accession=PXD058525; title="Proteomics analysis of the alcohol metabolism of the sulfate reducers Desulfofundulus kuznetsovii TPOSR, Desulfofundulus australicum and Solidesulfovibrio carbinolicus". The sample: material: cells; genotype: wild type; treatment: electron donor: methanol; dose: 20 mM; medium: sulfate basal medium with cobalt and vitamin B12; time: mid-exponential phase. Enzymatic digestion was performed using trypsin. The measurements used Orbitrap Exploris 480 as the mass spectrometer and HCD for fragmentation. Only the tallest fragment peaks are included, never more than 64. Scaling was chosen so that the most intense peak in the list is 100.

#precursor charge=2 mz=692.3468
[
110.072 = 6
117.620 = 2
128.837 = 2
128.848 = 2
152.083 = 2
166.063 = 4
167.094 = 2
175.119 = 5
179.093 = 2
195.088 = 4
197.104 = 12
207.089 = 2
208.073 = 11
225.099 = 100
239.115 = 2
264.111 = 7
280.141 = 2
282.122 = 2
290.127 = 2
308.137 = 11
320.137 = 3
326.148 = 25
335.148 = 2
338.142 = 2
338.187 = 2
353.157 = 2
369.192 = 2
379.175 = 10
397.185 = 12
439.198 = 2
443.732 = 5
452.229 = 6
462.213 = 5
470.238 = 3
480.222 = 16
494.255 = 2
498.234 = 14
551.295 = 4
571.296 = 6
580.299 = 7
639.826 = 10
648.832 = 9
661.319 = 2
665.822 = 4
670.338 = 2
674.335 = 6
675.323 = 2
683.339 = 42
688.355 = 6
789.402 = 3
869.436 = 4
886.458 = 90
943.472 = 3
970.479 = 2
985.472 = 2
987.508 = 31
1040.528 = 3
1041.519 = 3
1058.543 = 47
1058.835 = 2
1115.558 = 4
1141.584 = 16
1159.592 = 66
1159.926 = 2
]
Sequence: SHTATPTHVNYR
Certainty: near certain
Share of listed intensity explained: 87%; Cleavages seen: 11 of 11; Protein: Purine nucleoside phosphorylase (mtnP, A0A4P6HMP7); Residues: 55-66
Matched peaks: 110.072 (Imm-H), 175.119 (y1+), 197.104 (a2+), 207.089 (b2-H2O+), 225.099 (b2+), 239.115 (internal-HT), 308.137 (b3-H2O+), 326.148 (b3+), 338.187 (y2+), 369.192 (a4+), 379.175 (b4-H2O+), 397.185 (b4+), 443.732 (y7++), 452.229 (y3+), 470.238 (a5+), 480.222 (b5-H2O+), 494.255 (y8++), 498.234 (b5+), 551.295 (y4+), 571.296 (y10-H2O++), 580.299 (y10++), 639.826 (y11-H2O++), 648.832 (y11++), 683.339 (precursor-H2O++), 688.355 (y5+), 789.402 (y6+), 869.436 (y7-NH3+), 886.458 (y7+), 970.479 (y8-NH3+), 987.508 (y8+), 1040.528 (y9-H2O+), 1041.519 (y9-NH3+), 1058.543 (y9+), 1141.584 (y10-H2O+), 1159.592 (y10+)